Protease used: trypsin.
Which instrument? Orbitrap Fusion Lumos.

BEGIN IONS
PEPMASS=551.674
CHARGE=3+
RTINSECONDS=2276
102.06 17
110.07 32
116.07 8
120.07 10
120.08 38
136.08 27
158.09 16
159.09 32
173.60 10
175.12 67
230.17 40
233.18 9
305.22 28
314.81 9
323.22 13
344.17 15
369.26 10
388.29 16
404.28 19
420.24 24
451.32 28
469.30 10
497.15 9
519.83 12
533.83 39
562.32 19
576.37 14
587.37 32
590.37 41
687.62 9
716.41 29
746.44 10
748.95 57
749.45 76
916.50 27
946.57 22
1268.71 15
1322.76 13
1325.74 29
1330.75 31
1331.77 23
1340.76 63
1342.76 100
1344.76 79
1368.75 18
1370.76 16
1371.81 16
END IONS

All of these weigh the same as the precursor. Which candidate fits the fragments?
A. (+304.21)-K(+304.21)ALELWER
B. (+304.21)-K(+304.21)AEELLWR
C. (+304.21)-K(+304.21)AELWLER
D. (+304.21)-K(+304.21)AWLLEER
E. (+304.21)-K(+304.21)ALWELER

Answer B: (+304.21)-K(+304.21)AEELLWR.

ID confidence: 99%
Annotated peaks: 175.12 = y1 | 590.37 = b5^2 | 533.83 = b4^2 | 159.09 = imm(W) | 587.37 = y4 | 716.41 = y5 | 305.22 = whole tag | 916.50 = y7 | 102.06 = imm(E) | 158.09 = y1-NH3 | 344.17 = y2-NH3 | 469.30 = b3^2 | 369.26 = b1^2